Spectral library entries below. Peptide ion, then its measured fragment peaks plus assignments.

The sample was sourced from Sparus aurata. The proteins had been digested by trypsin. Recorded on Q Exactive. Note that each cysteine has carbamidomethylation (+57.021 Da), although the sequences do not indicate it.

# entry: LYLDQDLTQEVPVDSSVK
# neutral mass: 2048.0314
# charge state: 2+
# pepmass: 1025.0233
n;m/z;Abundance;label
1;143.428;6;
2;144.405;6;
3;146.059;7;
4;196.558;7;
5;229.118;10;LD internal
6;243.849;7;
7;244.092;11;DQ internal
8;249.159;26;a2
9;257.208;7;
10;264.704;8;
11;268.695;7;
12;276.727;8;
13;277.154;23;b2
14;357.177;9;LDQ internal
15;357.714;7;
16;386.712;7;
17;399.184;8;PVDS internal
18;420.245;19;y4
19;458.224;9;QDLT internal
20;472.200;8;LDQD internal
21;480.714;8;
22;505.266;9;b4
23;535.272;13;y5
24;539.544;9;
25;567.278;10;
26;608.303;8;
27;654.488;7;
28;731.393;100;y7
29;748.349;15;b6
30;752.286;8;
31;765.836;9;
32;786.209;12;
33;830.460;19;y8
34;1087.558;15;y10
35;1153.184;9;
36;1188.615;29;y11
37;1416.713;9;y13
38;1659.810;11;y15
39;1768.534;9;
40;2100.565;9;
Assignment confidence: 99%

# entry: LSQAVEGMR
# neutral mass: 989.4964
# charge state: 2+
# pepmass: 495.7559
n;m/z;Abundance;label
1;70.066;23;
2;72.081;23;imm. V
3;74.061;9;
4;84.045;16;imm. E-H2O
5;84.081;18;
6;86.097;100;imm. L/I
7;101.071;30;imm. Q
8;102.055;6;imm. E
9;105.066;4;
10;110.071;9;
11;112.087;5;imm. R-NH3
12;120.081;5;
13;129.102;26;
14;136.076;4;
15;143.118;12;AV-CO internal
16;144.406;4;
17;147.113;5;
18;155.117;5;
19;171.112;6;AV internal
20;173.128;11;a2
21;175.119;11;y1
22;197.128;4;
23;201.123;9;b2
24;216.098;14;SQ internal
25;232.142;5;
26;235.119;4;
27;272.136;6;
28;287.135;8;SQA internal
29;311.170;5;b3-H2O
30;363.180;15;y3
31;386.691;12;y7-H2O 2+
32;492.222;12;y4
33;493.153;4;
34;506.245;6;
35;591.290;12;y5
36;637.324;4;
37;662.329;21;y6
38;735.378;4;
39;786.234;5;
40;790.384;8;y7
Assignment confidence: 99%

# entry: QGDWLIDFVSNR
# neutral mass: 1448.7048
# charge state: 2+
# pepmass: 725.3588
n;m/z;Abundance;label
1;101.071;18;a1
2;104.053;37;
3;105.881;13;
4;120.081;27;imm. F
5;129.102;41;
6;130.086;12;
7;136.075;13;
8;138.239;14;
9;144.408;22;
10;159.091;58;imm. W
11;181.299;12;
12;226.118;21;
13;283.041;17;
14;283.103;31;b3-H2O
15;289.161;12;y2
16;301.114;20;b3
17;304.095;12;
18;376.192;41;y3
19;403.083;13;
20;409.735;12;
21;440.171;11;
22;442.171;46;
23;470.165;36;b4-NH3
24;475.260;28;y4
25;622.327;75;y5
26;670.851;14;
27;716.350;25;prec-H2O 2+
28;737.358;100;y6
29;850.439;96;y7
30;963.516;17;y8
31;1158.364;17;
32;1422.692;15;
Assignment confidence: 99%

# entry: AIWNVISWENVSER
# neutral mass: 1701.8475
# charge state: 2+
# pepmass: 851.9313
n;m/z;Abundance;label
1;120.081;15;
2;132.081;8;
3;136.075;24;
4;157.133;36;a2
5;159.091;51;imm. W
6;175.119;11;y1
7;199.180;7;
8;214.118;7;NV internal
9;227.175;8;
10;243.108;12;
11;283.032;8;
12;284.102;21;
13;301.129;48;WN internal
14;371.208;15;b3
15;391.193;19;y3
16;400.197;19;WNV internal
17;442.239;12;
18;480.210;7;
19;485.251;17;b4
20;497.853;7;
21;556.322;8;a5
22;567.293;14;b5-NH3
23;584.318;21;b5
24;604.302;20;y5
25;733.345;21;y6
26;919.423;27;y7
27;960.379;31;
28;983.229;7;
29;1006.458;100;y8
30;1118.163;7;
31;1119.541;97;y9
32;1194.481;8;
33;1218.609;12;y10
34;1263.367;7;
35;1270.836;7;
36;1332.651;16;y11
37;1364.857;8;
38;1417.410;7;
39;1464.163;8;
40;1516.827;7;
Assignment confidence: 99%